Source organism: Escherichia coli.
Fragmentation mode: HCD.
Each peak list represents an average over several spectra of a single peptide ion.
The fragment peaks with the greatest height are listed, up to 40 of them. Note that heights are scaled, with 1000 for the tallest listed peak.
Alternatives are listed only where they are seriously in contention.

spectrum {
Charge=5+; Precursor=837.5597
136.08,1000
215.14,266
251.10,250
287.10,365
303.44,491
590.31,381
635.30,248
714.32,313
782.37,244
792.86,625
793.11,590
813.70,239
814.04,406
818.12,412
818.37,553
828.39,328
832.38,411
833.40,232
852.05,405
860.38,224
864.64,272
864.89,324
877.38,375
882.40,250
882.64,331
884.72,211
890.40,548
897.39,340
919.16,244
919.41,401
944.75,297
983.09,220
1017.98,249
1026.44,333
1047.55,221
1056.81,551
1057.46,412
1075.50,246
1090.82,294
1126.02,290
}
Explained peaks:
ion	m/z
y7+	833.40
y17++	1017.98
y18++	1075.50
y19++	1126.02
y21+++	813.70
y22+++	852.05
y23+++	890.40
y24+++	944.75
y25+++	983.09
b6+	714.32
b7+	877.38
Y immonium	136.08
y21+++ iso1	814.04
Candidates:
1) VDTHNFYGTDSDYDDSTTDTATMRFEHDINDNTTIR 90%
Mods: none; Elemental formula: C174H255N49O70S; Theoretical neutral mass: 4182.7621 Da; Explained intensity: 33%; Bonds covered: 11 of 35